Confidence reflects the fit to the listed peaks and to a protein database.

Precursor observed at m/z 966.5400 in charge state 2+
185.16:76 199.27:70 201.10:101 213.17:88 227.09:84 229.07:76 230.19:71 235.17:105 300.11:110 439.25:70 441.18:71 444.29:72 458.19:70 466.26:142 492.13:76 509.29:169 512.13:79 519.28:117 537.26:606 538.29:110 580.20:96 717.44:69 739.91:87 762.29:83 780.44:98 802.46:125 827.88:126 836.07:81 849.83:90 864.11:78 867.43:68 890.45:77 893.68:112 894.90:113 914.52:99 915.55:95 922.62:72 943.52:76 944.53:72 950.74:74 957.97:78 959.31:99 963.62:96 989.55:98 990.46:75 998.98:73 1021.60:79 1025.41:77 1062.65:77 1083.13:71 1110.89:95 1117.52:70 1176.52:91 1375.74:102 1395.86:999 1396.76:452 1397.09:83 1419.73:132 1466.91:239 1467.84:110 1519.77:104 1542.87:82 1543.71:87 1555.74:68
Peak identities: 444.29: y4+, 943.52: y9+, 1395.86: y14+, 1466.91: y15+ +A, 802.46: y16++ +H, 466.26: b5+, 537.26: b6+ +A, 989.55: b11+, 780.44: b17++, 893.68: y18-H2O++, 519.28: b6-H2O+, 1542.87: b17-NH3+, 509.29: a6+, 538.29: b6+ 13C, 990.46: b11+ 13C, 1396.76: y14+ 13C, 1467.84: y15+ 13C, 1543.71: b17-NH3+ 13C
Peptide: GATVHAPGNAISAIVEAVVR - strong, 90%
Mods: none
Chemical formula: C84H142N26O26
Precursor mass error: +3.4 ppm
Matched intensity: 49%
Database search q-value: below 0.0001

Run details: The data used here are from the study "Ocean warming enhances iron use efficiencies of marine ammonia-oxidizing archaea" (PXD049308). This one is from Nitrosopumilus maritimus SCM1. Mid-exponential cells; proteins extracted by modified bead-beating method, trypsin digested; LC-MS/MS on Dionex nanoLC coupled to Thermo Orbitrap Fusion. Recorded for this sample: strain: SCM1; material: whole cells; medium: trace metal clean medium with 1 mM ammonia. Protein cleavage by trypsin. MS used: Orbitrap Fusion. Fragment m/z values are accurate only to about 0.5.